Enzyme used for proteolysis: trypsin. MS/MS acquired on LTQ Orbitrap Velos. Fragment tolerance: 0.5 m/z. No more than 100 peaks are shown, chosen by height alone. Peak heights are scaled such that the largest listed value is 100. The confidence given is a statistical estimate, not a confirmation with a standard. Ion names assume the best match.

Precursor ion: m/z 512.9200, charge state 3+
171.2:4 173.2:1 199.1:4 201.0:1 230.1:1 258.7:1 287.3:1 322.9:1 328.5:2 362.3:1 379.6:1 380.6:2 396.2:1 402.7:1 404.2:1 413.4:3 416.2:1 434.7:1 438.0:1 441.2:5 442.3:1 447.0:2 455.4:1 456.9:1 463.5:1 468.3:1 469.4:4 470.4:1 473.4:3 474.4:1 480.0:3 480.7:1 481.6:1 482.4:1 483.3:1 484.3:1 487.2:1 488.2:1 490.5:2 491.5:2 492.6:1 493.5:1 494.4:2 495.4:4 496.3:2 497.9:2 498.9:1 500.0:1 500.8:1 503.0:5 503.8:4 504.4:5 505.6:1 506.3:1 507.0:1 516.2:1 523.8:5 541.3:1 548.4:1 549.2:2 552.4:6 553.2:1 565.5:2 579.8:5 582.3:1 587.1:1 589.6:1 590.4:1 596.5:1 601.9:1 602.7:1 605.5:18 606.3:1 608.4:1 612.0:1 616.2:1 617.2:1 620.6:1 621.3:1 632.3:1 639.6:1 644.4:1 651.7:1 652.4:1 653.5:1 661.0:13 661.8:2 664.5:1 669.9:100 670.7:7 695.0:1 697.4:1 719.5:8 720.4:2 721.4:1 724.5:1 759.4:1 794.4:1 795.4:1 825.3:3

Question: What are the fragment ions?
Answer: 523.8 -> y(9)++ | 605.5 -> y(10)++ | 669.9 -> y(11)++ | 719.5 -> y(12)++ | 480.0 -> y(12)+++ | 199.1 -> b(2) | 579.8 -> b(10)++ | 661.0 -> y(11)-H2O++ | 171.2 -> a(2)

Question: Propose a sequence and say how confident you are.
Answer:
* VVEYTADDKHGFR | secure, 99%

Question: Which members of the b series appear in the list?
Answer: b2 and b10.